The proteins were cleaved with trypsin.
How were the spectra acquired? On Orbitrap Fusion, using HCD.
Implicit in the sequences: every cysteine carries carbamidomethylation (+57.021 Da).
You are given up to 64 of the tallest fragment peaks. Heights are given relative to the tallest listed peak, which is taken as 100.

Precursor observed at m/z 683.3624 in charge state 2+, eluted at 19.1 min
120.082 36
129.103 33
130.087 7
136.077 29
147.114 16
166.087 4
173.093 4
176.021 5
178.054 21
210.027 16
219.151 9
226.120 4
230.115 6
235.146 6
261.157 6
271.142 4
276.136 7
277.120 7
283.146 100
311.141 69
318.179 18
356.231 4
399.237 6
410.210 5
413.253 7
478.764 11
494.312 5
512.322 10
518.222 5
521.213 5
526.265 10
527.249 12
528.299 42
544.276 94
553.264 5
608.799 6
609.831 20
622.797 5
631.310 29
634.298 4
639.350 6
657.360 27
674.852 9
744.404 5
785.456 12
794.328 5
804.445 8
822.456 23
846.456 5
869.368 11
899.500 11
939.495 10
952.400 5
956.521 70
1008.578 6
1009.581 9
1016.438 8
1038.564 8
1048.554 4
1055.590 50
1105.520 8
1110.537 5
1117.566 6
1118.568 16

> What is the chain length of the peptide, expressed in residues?
The peptide has 12 residues.

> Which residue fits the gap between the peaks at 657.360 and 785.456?
Observed 128.096, residue mass 128.095, matched to lysine (K).

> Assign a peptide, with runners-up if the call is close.
FYVGNKLPEGNK
Match confidence: secure

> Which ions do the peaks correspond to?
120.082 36 F immonium
129.103 33 y(1)-H2O+
130.087 7 y(1)-NH3+
136.077 29 Y immonium
147.114 16 y(1)+
166.087 4 ?
173.093 4 ?
176.021 5 ?
178.054 21 ?
210.027 16 ?
219.151 9 ?
226.120 4 ?
230.115 6 ?
235.146 6 ?
261.157 6 y(2)+
271.142 4 internal VGN
276.136 7 ?
277.120 7 ?
283.146 100 a(2)+
311.141 69 b(2)+
318.179 18 y(3)+
356.231 4 internal NKL
399.237 6 internal VGNK
410.210 5 b(3)+
413.253 7 internal GNKL
478.764 11 y(9)++
494.312 5 ?
512.322 10 ?
518.222 5 ?
521.213 5 ?
526.265 10 y(5)-H2O+
527.249 12 y(5)-NH3+
528.299 42 y(10)++
544.276 94 y(5)+
553.264 5 ?
608.799 6 ?
609.831 20 y(11)++
622.797 5 ?
631.310 29 ?
634.298 4 ?
639.350 6 y(6)-H2O+
657.360 27 y(6)+
674.852 9 precursor-NH3++
744.404 5 ?
785.456 12 y(7)+
794.328 5 ?
804.445 8 b(7)-H2O+
822.456 23 b(7)+
846.456 5 ?
869.368 11 ?
899.500 11 y(8)+
939.495 10 y(9)-NH3+
952.400 5 ?
956.521 70 y(9)+
1008.578 6 ?
1009.581 9 ?
1016.438 8 ?
1038.564 8 y(10)-NH3+
1048.554 4 b(9)+
1055.590 50 y(10)+
1105.520 8 ?
1110.537 5 ?
1117.566 6 ?
1118.568 16 ?

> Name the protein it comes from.
DUF4340 domain-containing protein (KsCSTR_20450, Q1Q2S8, Kuenenia stuttgartiensis), residues 424 to 435; number of other genes with the same peptide: 1.